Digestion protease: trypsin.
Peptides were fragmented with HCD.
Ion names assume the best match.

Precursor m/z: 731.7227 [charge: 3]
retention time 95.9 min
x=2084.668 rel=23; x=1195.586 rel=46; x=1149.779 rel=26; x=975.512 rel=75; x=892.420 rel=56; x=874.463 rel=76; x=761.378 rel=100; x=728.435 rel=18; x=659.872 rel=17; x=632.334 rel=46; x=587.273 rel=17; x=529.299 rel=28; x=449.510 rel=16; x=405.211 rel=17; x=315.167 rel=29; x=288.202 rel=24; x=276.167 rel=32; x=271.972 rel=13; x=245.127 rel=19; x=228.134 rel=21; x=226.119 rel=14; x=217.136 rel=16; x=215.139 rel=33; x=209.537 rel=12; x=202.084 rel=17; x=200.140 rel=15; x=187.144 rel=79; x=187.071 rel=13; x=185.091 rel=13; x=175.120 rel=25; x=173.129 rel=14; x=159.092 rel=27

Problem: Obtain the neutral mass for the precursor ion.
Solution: 2192.146 Da, the result of (m/z minus 1.00728) times 3.

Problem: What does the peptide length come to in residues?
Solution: Peptide length = 19 residues.

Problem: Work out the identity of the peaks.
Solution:
y_1 +R	175.120
y_2 +T	276.167
y_3 +E	405.211
y_5 +NI	632.334
y_6 +E	761.378
y_7 +I	874.463
y_8 +T	975.512
y_10 +GY	1195.586
b_2 +TL	215.139
b_5 +SNL	529.299
a_2	187.144
int NL-CO	200.140
int SN	202.084
int NL	228.134
int LSN	315.167

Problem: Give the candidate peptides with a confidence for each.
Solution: TLSNLIENLGYTIENIETR
Probability: 0.99